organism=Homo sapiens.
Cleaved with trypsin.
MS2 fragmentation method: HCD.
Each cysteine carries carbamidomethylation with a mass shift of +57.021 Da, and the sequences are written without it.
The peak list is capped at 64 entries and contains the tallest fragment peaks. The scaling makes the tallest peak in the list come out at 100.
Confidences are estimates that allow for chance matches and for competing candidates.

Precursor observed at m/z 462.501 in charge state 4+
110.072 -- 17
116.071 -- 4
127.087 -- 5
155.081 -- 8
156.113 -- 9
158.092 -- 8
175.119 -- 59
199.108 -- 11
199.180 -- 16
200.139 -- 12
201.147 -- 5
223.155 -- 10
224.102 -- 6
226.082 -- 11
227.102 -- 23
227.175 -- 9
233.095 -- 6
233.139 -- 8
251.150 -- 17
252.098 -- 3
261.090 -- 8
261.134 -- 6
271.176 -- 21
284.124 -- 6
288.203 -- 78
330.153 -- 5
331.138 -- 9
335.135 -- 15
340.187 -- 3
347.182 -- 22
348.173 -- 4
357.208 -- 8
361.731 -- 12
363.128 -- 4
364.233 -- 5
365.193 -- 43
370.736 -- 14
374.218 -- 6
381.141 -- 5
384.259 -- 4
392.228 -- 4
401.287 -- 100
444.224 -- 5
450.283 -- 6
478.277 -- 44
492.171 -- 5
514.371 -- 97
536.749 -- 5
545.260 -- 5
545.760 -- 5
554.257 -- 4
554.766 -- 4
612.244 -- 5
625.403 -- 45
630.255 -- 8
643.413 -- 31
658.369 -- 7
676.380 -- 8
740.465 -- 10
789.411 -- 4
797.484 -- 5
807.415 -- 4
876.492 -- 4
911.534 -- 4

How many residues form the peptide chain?
Its length is 16 residues.

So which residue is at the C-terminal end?
Arginine, symbol R.

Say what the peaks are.
110.07 (imm(H)), 127.09 (int. GP-CO), 155.08 (int. GP), 158.09 (y1-NH3), 175.12 (y1), 199.11 (int. PT), 199.18 (int. LI-CO), 200.14 (a2), 201.15 (y3++), 223.16 (int. LH-CO), 227.10 (int. PE), 227.18 (int. LI), 233.10 (int. TM), 251.15 (int. LH), 261.09 (int. ME), 271.18 (y2-NH3), 284.12 (int. GPE), 288.20 (y2), 340.19 (int. PEL), 347.18 (b3-H2O), 361.73 (y6-H2O++), 364.23 (int. LHI), 365.19 (b3), 370.74 (y6++), 384.26 (y3-NH3), 401.29 (y3), 450.28 (a4), 478.28 (b4), 514.37 (y4), 545.26 (b10-H2O++), 545.76 (b10-H2O++ isotope), 625.40 (y5-H2O), 630.26 (int. PTMENG), 643.41 (y5), 658.37 (b6-H2O), 676.38 (b6), 740.47 (y6), 789.41 (b7-H2O), 797.48 (y7), 807.42 (b7), 911.53 (y8)

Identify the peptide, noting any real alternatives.
  NLHIPTMENGPELILR 0.99

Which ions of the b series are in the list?
b3, b4, b6 and b7.

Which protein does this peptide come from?
Branched-chain-amino-acid aminotransferase, mitochondrial (BCAT2, O15382), residues 356 to 371.

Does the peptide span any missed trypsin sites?
Missed cleavages: none.

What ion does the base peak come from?
m/z 401.287 is labelled y3, which refers to the last 3 residues (ILR), charge 1+.